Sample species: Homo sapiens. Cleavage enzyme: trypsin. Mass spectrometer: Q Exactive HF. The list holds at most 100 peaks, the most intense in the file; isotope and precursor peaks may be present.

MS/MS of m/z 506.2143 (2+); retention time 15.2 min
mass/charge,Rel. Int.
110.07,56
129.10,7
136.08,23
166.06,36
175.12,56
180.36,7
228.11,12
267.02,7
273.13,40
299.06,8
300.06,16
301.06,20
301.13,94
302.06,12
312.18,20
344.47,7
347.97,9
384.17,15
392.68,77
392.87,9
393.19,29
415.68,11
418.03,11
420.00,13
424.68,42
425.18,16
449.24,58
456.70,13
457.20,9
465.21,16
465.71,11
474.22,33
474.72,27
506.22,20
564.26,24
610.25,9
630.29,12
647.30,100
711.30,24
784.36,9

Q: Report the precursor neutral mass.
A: Taking the proton mass 1.00728 off the m/z and then multiplying by 2 gives 1010.414 Da.

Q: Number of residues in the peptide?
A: 7 residues in total.

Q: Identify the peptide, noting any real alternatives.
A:
1) YHM[Oxidation]DHHR | near certain

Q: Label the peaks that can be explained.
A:
110.07	immonium H
136.08	immonium Y
175.12	y(1)
273.13	a(2)
301.13	b(2)
312.18	y(2)
392.68	y(6)-CH4SO++
393.19	y(6)-CH4SO++ M+1
415.68	y(6)-H2O++
424.68	y(6)++
425.18	y(6)++ M+1
449.24	y(3)
474.22	p-CH4SO++
474.72	p-CH4SO++ M+1
564.26	y(4)
647.30	y(5)-CH4SO
711.30	y(5)
784.36	y(6)-CH4SO

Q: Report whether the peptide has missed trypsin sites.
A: No missed sites.

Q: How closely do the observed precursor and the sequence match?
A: theoretical_mz=506.2143; error=0.0 ppm.